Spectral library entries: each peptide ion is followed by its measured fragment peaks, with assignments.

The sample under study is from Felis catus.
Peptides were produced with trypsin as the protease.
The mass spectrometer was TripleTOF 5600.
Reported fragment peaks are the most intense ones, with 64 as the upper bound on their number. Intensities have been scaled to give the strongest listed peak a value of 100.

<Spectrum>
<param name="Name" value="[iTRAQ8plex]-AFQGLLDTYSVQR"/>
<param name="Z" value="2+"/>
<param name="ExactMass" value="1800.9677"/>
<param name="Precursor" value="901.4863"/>
<x>136.078 139.087 141.095 143.107 145.106 147.111 149.118 175.121 201.183 203.184 205.191 219.194 221.195 223.202 286.146 304.230 305.202 305.216 348.249 376.246 404.281 418.293 451.312 489.278 495.310 495.332 523.314 651.360 651.388 652.374 708.398 753.358 753.390 821.451 821.492 868.411 891.472 981.479 981.515 1049.558 1049.587 1094.593 1151.591 1151.640 1263.646 1279.628 1279.666 1426.685 1426.711 1426.751 1426.802 1497.711 1497.754 1497.792 1497.827 1497.847 1498.737 1498.815 1499.793 1800.752 1801.829 1801.968 1804.091 3601.490</x>
<rel>3 2 3 5 5 2 2 6 8 2 4 5 2 2 2 2 3 3 2 17 2 2 2 2 2 2 5 2 3 2 4 5 14 2 3 2 2 2 3 2 3 2 8 3 2 2 5 5 8 6 3 6 13 5 2 3 10 7 3 2 5 100 3 2</rel>
<annotation>"imm. Y" "" "" "" "" "" "" "y1" "" "" "" "" "" "" "y2-NH3" "" "" "tag ion" "a1" "b1" "" "" "" "y4" "" "a2" "b2" "" "b3" "" "b4" "" "y6" "" "b5" "y7" "" "" "y8" "" "b7" "y9" "y10" "" "" "" "y11" "" "" "y12" "" "" "" "" "" "" "" "" "b11" "" "" "parent" "" ""</annotation>
</Spectrum>
Chance of being right: 99%

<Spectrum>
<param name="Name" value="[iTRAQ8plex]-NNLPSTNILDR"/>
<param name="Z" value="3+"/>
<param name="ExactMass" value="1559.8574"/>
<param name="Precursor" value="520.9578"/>
<x>110.071 136.076 139.087 141.092 143.111 145.098 145.111 147.111 149.115 157.100 158.096 162.094 163.100 167.083 175.120 200.141 201.185 203.184 205.191 216.098 219.194 221.194 223.201 228.135 268.134 273.125 283.049 305.209 305.213 362.233 382.170 384.180 400.181 403.224 403.240 418.271 419.251 420.241 434.247 451.315 451.331 452.279 488.274 505.299 509.249 516.259 516.308 533.296 533.318 534.286 613.335 618.398 624.278 630.364 646.383 731.399 731.425 814.466 818.433 879.471 915.472 915.503 915.529 916.452</x>
<rel>6 29 5 6 9 5 6 8 6 8 9 5 8 5 55 10 14 6 7 6 9 4 5 7 6 7 5 19 12 8 5 5 11 7 5 5 74 8 5 6 5 4 11 27 6 5 5 100 15 10 6 4 6 6 12 7 5 4 13 5 48 47 13 5</rel>
<annotation>"" "" "" "" "" "" "" "" "" "" "" "" "" "" "y1" "" "" "" "" "int. TN" "" "" "" "int. NL" "" "" "" "" "tag ion" "" "" "" "int. PSTN" "y3" "" "" "b1" "" "" "" "" "" "" "a2" "" "" "y4" "b2" "" "" "y5-NH3" "a3" "" "y5" "b3" "y6" "" "" "y7" "" "" "y8" "" ""</annotation>
</Spectrum>
Chance of being right: 99%

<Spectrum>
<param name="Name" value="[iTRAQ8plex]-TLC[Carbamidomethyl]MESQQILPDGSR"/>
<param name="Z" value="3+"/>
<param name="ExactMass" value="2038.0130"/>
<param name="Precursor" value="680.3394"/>
<x>101.073 104.054 110.071 133.043 136.079 141.093 143.109 145.111 157.100 158.093 159.088 162.096 163.101 175.120 199.066 201.186 203.183 205.192 213.088 216.100 219.197 221.198 239.114 240.102 261.090 304.165 305.209 319.171 327.130 362.221 362.234 388.247 406.254 406.274 418.301 419.243 421.134 433.275 501.327 504.344 519.322 519.339 519.371 531.250 531.258 532.239 532.337 588.359 588.377 644.321 644.344 651.356 757.396 757.419 810.394 810.420 885.483 939.440 939.458 1008.480 1025.485 1043.509 1154.558 1359.581</x>
<rel>6 7 7 9 9 7 6 6 8 17 10 10 13 30 7 17 7 6 10 10 12 7 6 6 8 7 12 100 7 7 9 21 15 7 7 13 7 8 7 6 8 23 7 66 6 7 8 20 18 18 36 9 9 18 8 17 12 14 11 8 6 8 7 8</rel>
<annotation>"" "imm. M" "" "imm. C(cam)" "" "" "" "" "" "y1-NH3" "" "" "" "y1" "" "" "" "" "int. PD" "" "" "" "" "" "int. ME" "" "" "y3" "" "" "" "" "b1" "" "" "" "" "" "b2-H2O" "" "" "b2" "" "y5" "" "" "" "" "" "" "y6" "" "" "y7" "" "b4" "y8" "" "b5" "b6-H2O" "" "" "b7" ""</annotation>
</Spectrum>
Chance of being right: 99%

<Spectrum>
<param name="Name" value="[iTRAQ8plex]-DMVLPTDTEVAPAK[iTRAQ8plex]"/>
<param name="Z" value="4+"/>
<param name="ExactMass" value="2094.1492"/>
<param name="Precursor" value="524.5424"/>
<x>136.076 139.087 141.103 143.106 145.106 147.110 149.117 158.093 159.092 169.098 171.113 175.120 186.087 197.129 199.072 199.108 201.184 203.182 205.193 213.033 217.083 219.195 221.196 223.109 223.201 231.097 296.123 300.119 305.207 305.211 314.135 323.220 328.116 344.171 361.198 397.171 415.180 419.233 419.251 420.238 451.318 474.287 516.232 522.356 526.207 544.208 544.231 550.278 551.276 551.297 592.263 609.273 609.293 619.406 622.350 637.344 643.294 650.344 690.438 720.316 724.380 763.430 764.418 853.412</x>
<rel>15 5 14 9 10 5 5 5 10 6 7 19 5 5 5 9 22 11 11 7 6 17 10 5 8 6 12 6 8 7 23 14 6 8 20 18 8 5 5 100 40 16 5 26 6 11 12 5 87 12 7 5 16 52 27 8 6 84 10 10 19 33 7 6</rel>
<annotation>"" "" "int. AP-CO" "" "" "" "" "" "" "int. AP" "int. VA" "" "" "" "" "int. PT" "" "" "" "" "" "" "" "" "" "int. TE" "int. PTD-H2O" "" "" "tag ion" "int. PTD" "" "" "" "" "" "int. PTDT" "" "" "b1" "y1" "" "" "y2" "" "" "" "" "b2" "" "" "" "" "y3" "a3" "" "int. PTDTEV" "b3" "y4" "" "" "b4" "y12-NH3²⁺" ""</annotation>
</Spectrum>
Chance of being right: 99%

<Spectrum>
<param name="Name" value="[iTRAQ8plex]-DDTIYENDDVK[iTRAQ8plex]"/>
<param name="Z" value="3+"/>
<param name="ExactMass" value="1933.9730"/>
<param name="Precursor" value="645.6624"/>
<x>102.056 129.103 136.076 139.086 141.093 143.100 143.111 145.101 145.111 147.112 149.117 162.095 175.120 201.184 203.183 205.191 219.194 221.195 223.203 226.084 230.080 265.119 293.115 305.206 305.220 338.185 341.111 345.103 393.110 420.239 433.275 451.316 457.115 535.265 550.382 592.287 592.313 608.307 608.331 618.273 618.302 618.333 635.327 636.310 636.337 637.294 665.401 665.422 677.367 703.391 705.366 721.380 721.403 731.379 731.406 749.388 749.412 780.435 884.474 895.472 912.459 912.493 986.393 1041.510</x>
<rel>6 5 100 7 7 5 8 7 8 7 6 5 7 29 15 15 19 10 11 6 8 18 16 8 6 12 6 7 5 40 7 98 5 95 29 13 6 5 5 13 48 5 5 96 20 5 10 12 6 6 6 7 20 10 13 50 35 6 6 6 19 5 9 7</rel>
<annotation>"imm. E" "" "imm. Y" "" "" "" "" "" "" "" "" "" "" "" "" "" "" "" "" "" "" "" "" "" "" "" "" "int. NDD" "" "b1" "" "y1" "" "b2" "y2" "" "" "" "" "" "b3-H2O" "" "" "b3" "" "" "" "y3" "" "" "" "" "a4" "b4-H2O" "" "b4" "" "y4" "" "" "b5" "" "" "b6"</annotation>
</Spectrum>
Chance of being right: 99%